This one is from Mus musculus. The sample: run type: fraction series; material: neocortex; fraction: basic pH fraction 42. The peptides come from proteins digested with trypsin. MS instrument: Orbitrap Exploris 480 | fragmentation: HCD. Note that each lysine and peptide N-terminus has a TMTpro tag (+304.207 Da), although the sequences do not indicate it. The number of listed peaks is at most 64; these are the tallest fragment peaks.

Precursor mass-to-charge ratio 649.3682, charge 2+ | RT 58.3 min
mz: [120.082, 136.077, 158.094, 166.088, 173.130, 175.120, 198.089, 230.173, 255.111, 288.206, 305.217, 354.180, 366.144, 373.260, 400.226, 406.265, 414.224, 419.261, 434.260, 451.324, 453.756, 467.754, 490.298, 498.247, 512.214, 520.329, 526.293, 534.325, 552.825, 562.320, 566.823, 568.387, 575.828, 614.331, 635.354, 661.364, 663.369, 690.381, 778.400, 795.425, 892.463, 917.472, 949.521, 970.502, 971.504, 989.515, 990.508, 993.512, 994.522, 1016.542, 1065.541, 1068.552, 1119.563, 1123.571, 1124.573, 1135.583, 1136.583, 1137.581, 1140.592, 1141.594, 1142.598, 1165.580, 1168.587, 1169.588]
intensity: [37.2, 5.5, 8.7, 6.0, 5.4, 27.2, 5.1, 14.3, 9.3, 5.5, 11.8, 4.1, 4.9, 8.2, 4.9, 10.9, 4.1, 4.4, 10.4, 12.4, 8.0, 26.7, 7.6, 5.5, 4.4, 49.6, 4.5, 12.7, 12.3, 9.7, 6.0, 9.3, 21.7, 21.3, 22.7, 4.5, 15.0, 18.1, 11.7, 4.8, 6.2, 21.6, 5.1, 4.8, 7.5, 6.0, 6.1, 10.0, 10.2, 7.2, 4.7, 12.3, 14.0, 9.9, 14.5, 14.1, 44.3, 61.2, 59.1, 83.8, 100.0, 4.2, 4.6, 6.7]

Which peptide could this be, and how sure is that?
1. TQEDRVVF (high, 90%)

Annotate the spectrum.
- 120.082: immonium F
- 166.088: y1
- 305.217: intact tag
- 406.265: b1
- 467.754: b5++
- 520.329: y4
- 534.325: b2
- 566.823: b7++
- 635.354: y5
- 663.369: b3
- 778.400: b4
- 892.463: y7
- 917.472: b5-NH3
- 1016.542: b6-NH3

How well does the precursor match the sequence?
The mass error is +16.9 ppm, as the calculated m/z is 649.3572.

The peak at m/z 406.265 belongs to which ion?
The ion b1 accounts for m/z 406.265: the first residue (T), charge 1+.

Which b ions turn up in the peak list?
b1, b2, b3, b4, b5 and b7.